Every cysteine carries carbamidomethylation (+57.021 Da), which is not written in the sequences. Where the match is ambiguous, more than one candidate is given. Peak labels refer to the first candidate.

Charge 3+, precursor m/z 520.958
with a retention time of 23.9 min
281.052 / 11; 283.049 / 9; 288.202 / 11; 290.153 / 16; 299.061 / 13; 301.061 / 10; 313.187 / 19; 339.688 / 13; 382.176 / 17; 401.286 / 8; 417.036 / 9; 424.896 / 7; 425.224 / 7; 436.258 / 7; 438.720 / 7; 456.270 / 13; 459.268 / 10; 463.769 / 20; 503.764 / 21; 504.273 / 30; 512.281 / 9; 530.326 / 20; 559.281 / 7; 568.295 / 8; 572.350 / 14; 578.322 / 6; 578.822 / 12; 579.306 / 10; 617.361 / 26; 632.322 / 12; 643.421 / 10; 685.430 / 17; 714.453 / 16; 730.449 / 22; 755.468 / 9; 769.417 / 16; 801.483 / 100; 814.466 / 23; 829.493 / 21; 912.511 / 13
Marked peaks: [(459.268, "y4"), (572.350, "y5 +I"), (685.430, "y6 +I"), (382.176, "b6++"), (438.720, "b7++ +I")]
First choice: QRHPEDIIINAVR, probability 90%
Chemical formula: C67H113N23O20
Matched intensity: 10%
Bonds covered: 4 of 12
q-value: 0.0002
Protein match: Large ribosomal subunit protein uL13 (rplM, A0AAE6FXI8)
Taxon: Myxococcus xanthus
Observed mass: 1559.852 Da
Apparently also in the isolation window: LQALISEIR (2+, m/z 521.82): y2 288.202, b3 313.187, y4 504.273, y5 617.361, y7 801.483

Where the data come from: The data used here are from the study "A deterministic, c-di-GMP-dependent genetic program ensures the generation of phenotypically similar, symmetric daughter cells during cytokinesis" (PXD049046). The sample under study is from Myxococcus xanthus. Sample details: material: cells; treatment: biotin 100 µM and cephalexin 35 µg/ml; time: 4 h; medium: 1% CTT liquid medium; extract: streptavidin enrichment of biotinylated proteins, on-bead tryptic digest. The proteins underwent trypsin digestion. Measured on Orbitrap Exploris 480 (HCD).